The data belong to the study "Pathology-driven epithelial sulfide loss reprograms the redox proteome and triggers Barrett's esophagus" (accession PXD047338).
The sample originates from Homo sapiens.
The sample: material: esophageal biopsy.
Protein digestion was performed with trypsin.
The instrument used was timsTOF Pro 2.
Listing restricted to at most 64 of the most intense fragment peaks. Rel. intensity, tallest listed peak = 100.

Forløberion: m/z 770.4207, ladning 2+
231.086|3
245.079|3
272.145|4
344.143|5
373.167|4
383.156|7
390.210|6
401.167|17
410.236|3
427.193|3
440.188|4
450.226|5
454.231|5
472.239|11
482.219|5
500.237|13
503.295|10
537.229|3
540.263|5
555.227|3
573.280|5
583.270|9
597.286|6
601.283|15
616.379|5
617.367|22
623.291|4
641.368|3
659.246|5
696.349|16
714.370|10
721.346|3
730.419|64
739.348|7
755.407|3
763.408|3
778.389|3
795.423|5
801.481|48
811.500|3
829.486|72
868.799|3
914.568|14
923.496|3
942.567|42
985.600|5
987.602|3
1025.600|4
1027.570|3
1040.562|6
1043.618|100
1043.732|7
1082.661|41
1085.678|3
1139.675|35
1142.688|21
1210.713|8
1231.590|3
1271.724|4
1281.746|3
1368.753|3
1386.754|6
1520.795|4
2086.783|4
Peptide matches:
1. EEAAGPALALSLIER (0.99)
Molecular formula: C67H114N18O23 | Theoretical neutral mass: 1538.8304 Da | Error: -2.3 ppm | Matched intensity: 29% | Bond coverage: 8 of 14 | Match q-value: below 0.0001 | Protein: 1-phosphatidylinositol 4,5-bisphosphate phosphodiesterase delta-1 (PLCD1, P51178) | Residues: 243-257 | Taxon: Homo sapiens | Neutral mass: 1538.827 Da | Stretches of unproven order: A9-L10, S11-R15
Assigned peaks: 383.156: b4-18 | 401.167: b4 | 537.229: b6-18 | 617.367: y5 | 641.368: y13(2+) | 721.346: b8-18 | 739.348: b8 | 801.481: y7 | 914.568: y8 | 923.496: b10 | 985.600: y9 | 1082.661: y10 | 1139.675: y11 | 1210.713: y12 | 1281.746: y13